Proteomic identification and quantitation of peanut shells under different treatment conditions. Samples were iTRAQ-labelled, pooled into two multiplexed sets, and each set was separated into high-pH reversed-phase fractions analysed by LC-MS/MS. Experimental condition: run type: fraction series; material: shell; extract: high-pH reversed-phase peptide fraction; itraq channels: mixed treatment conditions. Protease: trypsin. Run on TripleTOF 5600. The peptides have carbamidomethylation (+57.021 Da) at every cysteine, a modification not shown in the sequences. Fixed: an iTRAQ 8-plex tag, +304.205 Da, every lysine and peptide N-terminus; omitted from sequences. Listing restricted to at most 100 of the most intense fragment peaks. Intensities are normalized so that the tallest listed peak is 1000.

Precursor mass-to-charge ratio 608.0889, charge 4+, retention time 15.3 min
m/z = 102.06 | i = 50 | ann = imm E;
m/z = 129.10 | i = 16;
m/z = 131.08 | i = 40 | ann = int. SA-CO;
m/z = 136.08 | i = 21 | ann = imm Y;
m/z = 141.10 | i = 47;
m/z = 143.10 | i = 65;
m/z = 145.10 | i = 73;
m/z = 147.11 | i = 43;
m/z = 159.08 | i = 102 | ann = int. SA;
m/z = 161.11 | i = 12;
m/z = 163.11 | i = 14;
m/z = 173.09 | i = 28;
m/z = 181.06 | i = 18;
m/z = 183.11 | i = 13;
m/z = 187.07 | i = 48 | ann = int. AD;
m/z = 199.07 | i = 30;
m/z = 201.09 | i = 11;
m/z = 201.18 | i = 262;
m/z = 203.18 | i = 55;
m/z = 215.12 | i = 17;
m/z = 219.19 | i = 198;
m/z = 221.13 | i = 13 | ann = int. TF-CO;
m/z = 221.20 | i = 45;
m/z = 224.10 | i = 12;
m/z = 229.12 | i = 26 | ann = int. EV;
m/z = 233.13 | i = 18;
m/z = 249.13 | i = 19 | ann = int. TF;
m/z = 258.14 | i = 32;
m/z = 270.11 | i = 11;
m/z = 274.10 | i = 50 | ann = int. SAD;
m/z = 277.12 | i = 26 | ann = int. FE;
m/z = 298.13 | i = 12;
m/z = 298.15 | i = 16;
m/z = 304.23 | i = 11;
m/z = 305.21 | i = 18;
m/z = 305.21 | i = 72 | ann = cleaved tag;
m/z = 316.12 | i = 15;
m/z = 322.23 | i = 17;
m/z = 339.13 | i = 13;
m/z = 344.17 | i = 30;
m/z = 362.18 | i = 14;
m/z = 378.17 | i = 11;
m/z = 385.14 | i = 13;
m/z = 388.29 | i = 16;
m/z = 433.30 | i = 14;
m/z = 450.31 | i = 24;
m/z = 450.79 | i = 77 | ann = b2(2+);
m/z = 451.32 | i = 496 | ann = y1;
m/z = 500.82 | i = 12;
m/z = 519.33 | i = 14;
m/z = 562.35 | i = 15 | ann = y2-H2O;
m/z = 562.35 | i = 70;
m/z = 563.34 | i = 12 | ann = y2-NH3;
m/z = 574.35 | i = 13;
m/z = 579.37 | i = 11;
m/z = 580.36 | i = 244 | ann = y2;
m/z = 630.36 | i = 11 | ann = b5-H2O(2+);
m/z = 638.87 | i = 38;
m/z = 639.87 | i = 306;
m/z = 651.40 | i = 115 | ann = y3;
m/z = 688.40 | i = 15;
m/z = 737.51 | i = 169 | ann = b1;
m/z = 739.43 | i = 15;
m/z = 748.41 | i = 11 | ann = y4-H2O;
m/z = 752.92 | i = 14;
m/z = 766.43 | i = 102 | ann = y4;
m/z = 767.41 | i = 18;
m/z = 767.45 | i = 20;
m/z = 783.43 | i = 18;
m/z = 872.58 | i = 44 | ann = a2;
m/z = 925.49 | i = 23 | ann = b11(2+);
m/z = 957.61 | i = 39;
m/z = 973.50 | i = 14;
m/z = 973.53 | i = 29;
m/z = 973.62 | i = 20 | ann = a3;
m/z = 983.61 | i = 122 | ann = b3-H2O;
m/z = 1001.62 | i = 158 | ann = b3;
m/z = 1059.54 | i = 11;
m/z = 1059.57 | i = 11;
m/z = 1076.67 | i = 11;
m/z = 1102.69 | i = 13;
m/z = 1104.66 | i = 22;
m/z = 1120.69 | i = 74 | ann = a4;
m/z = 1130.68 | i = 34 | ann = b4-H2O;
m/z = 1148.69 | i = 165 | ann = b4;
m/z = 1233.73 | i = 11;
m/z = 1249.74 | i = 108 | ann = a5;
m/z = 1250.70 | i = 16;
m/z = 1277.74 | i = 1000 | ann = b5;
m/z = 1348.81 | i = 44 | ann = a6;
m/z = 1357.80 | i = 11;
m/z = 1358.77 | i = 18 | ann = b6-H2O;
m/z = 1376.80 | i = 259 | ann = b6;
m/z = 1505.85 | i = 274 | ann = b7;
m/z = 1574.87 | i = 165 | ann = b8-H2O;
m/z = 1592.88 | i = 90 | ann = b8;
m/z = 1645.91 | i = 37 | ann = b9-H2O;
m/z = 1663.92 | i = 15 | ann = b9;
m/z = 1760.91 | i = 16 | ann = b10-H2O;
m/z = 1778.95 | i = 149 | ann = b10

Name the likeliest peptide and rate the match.
KYTFEVESADAEK, almost certain